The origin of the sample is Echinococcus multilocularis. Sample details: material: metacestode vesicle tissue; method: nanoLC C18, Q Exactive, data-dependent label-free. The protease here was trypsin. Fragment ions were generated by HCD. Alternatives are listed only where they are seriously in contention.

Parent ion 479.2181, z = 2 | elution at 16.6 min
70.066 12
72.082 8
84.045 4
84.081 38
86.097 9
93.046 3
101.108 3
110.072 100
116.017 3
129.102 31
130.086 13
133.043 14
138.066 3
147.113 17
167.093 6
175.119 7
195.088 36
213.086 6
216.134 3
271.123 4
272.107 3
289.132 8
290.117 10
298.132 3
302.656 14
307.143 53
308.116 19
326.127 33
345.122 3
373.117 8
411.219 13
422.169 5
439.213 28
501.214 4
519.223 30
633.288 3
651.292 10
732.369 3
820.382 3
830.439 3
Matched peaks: y1 +K at 147.113, y2 +C[Carbamidomethyl] at 307.143, y3 +D at 422.169, y4 +P at 519.223, b2 +HG at 195.088, b3 +M at 326.127, b4 +I at 439.213, b6 +PD at 651.292, y1-H2O at 129.102, y1-NH3 at 130.086, y2-H2O at 289.132, y2-NH3 at 290.117, y4-H2O at 501.214, b3-H2O at 308.116, a2 at 167.093, a3 at 298.132, a4 at 411.219, PD internal at 213.086, PDC[Carbamidomethyl] internal at 373.117, P immonium at 70.066, K-NH3 immonium at 84.081, L/I immonium at 86.097, K immonium at 101.108, H immonium at 110.072, C(cam) immonium at 133.043
Best hit: HGMIPDC[Carbamidomethyl]K
Certainty: very high
Mods: carbamidomethylation on C7
Elemental formula: C39H64N12O12S2
Calculated mass: 956.4208 Da
Explained intensity: 89%
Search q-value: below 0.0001